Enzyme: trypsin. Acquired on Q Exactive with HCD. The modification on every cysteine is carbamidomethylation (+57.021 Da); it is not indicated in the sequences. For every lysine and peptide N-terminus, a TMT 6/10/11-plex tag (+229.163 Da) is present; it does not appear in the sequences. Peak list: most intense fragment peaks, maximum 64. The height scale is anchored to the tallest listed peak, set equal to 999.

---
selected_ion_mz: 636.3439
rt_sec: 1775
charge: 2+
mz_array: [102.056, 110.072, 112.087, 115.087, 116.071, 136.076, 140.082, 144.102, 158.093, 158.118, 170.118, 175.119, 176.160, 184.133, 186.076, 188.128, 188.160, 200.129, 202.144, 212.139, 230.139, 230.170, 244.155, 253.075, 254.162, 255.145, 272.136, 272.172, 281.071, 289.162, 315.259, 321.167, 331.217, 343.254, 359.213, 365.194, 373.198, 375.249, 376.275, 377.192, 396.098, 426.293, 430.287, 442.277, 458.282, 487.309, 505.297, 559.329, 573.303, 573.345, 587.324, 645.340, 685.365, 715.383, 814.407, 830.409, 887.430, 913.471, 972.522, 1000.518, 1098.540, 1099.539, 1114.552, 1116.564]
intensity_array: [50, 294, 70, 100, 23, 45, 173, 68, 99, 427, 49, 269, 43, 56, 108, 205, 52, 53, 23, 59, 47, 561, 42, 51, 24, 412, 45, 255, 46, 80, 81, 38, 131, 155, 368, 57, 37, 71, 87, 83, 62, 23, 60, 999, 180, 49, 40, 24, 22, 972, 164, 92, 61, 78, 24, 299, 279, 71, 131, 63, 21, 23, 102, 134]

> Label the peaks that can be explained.
102.056 -> imm E | 112.087 -> imm R-NH3 | 158.093 -> y1-NH3 | 175.119 -> y1 | 230.170 -> cleaved tag | 254.162 -> y2-H2O | 255.145 -> y2-NH3 | 272.172 -> y2 | 331.217 -> a1 | 359.213 -> b1 | 430.287 -> a2 | 442.277 -> y4 | 458.282 -> b2 | 559.329 -> a3 | 587.324 -> b3 | 685.365 -> y6 | 715.383 -> b4 | 814.407 -> y7 | 830.409 -> b5 | 887.430 -> b6 | 913.471 -> y8 | 972.522 -> a7 | 1000.518 -> b7

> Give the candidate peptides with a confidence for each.
EVEQN(+0.98)GIPR (confidence 0.99)

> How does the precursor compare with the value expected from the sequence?
Error +1.0 ppm vs. calculated m/z 636.3433.

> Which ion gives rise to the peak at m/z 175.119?
m/z 175.119 is assigned as y1, that is, the last residue (R), charge 1+.